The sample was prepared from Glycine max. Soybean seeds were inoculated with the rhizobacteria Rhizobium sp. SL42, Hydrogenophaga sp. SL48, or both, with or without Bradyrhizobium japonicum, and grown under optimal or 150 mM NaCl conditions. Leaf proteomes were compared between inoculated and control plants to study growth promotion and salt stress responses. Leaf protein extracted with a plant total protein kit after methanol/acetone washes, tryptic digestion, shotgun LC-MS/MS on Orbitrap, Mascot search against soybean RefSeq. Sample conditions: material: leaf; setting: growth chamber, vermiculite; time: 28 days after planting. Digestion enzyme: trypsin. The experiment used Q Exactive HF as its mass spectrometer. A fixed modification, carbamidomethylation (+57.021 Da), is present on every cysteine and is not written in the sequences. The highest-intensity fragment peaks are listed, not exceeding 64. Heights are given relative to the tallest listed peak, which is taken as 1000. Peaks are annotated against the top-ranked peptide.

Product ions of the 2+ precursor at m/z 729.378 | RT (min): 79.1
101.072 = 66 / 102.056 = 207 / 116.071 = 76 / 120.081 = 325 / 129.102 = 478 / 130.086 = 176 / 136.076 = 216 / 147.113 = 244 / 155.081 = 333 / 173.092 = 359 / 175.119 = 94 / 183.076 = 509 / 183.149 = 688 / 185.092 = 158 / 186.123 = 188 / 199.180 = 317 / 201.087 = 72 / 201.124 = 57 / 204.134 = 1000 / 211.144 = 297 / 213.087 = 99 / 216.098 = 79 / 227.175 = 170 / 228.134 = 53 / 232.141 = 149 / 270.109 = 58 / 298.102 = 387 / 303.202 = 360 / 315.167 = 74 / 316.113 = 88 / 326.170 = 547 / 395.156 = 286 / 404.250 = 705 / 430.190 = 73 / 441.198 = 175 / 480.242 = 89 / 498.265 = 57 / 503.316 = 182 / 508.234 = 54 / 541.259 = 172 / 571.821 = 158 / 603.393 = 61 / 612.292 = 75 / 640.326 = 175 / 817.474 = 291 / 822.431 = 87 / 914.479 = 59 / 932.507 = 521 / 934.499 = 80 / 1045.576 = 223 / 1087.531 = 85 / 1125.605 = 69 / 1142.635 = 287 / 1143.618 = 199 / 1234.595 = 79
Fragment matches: y_1+ 147.11 | y_2+ 204.13 | y_3+ 303.20 | y_4+ 404.25 | y_5+ 503.32 | y_8+ 817.47 | y_9+ 932.51 | y_10+ 1045.58 | y_11+ 1142.64 | y_11++ 571.82 | b_2+ 201.09 | b_3+ 316.11 | y_1-H2O+ 129.10 | y_1-NH3+ 130.09 | y_2-H2O+ 186.12 | y_9-H2O+ 914.48 | y_11-NH3+ 1125.61 | b_2-H2O+ 183.08 | b_3-H2O+ 298.10 | b_4-H2O+ 395.16 | b_5-H2O+ 508.23 | a_1+ 102.06 | a_2+ 173.09 | internal PL-CO 183.15 | internal DP-CO 185.09 | internal VT 201.12 | internal PL 211.14 | internal DP 213.09 | internal SQ 216.10 | internal QV 228.13 | internal SQV 315.17 | internal DPL 326.17 | internal DSQV 430.19 | internal DPLD 441.20 | internal PLDSQ 541.26 | internal PLDSQV 640.33 | Q immonium 101.07
Sequence: EADPLDSQVVTVGK
Match confidence: 99%
Also possible: -
Monoisotopic mass: 1456.7409 Da | Explained intensity: 79% | Bond coverage: 10 of 13 | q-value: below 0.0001 | Observed mass: 1456.741 Da